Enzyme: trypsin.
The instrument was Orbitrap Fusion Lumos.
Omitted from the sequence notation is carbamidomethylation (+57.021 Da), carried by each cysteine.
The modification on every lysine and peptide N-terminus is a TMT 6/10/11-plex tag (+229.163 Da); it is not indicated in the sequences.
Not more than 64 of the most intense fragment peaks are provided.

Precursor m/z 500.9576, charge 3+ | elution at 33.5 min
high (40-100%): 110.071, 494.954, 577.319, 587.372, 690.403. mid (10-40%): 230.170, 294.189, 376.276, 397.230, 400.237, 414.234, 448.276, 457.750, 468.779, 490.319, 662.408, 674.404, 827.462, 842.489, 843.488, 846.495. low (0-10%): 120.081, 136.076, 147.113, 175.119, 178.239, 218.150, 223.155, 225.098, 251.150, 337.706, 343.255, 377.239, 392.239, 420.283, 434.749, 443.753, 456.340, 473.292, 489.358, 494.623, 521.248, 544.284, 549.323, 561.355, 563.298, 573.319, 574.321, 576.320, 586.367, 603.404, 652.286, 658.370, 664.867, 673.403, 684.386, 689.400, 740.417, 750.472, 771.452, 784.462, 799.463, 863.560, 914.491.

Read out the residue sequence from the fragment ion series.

Precursor m/z 500.9576 at 3+ works out to 1499.851 Da neutral mass.

y-ion ladder, read starting at the C-terminus, from H2O plus a proton (19.018):
y1 376.276: +357.258 = K(+229.16)
y2 490.319: +114.043 = N
y3 587.372: +97.053 = P
y4 674.404: +87.032 = S
From the final y ion to the full peptide (MH+): 826.45 = a stretch of undetermined residues

b series, read from the N-terminus, starting from a proton (1.007):
b1 377.239: +376.232 = F with the terminal +229.16
b2 448.276: +71.037 = A
b3 577.319: +129.043 = E
b4 690.403: +113.084 = L/I
b5 827.462: +137.059 = H
b6 914.491: +87.029 = S
From the last b ion to the whole peptide (MH+, less water): 568.36 = a stretch of undetermined residues

Peptide matched to the spectrum: FAELHSPNK, computed mass 1499.850 Da. The steps do not tell L from I, so the letters chosen there are not shown by the ladders.

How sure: 99%
Fragment ions:
- 110.071: immonium H
- 120.081: immonium F
- 223.155: internal-LH-CO
- 225.098: internal-HS
- 230.170: tag ion
- 251.150: internal-LH
- 294.189: y3 2+
- 337.706: y4 2+
- 376.276: y1
- 377.239: b1
- 397.230: y5-H2O 2+
- 414.234: b5 2+
- 420.283: a2
- 448.276: b2
- 457.750: b6 2+
- 473.292: y2-NH3
- 490.319: y2
- 494.954: p-H2O 3+
- 549.323: a3
- 563.298: b8 2+
- 577.319: b3
- 587.372: y3
- 662.408: a4
- 674.404: y4
- 690.403: b4
- 799.463: a5
- 827.462: b5
- 914.491: b6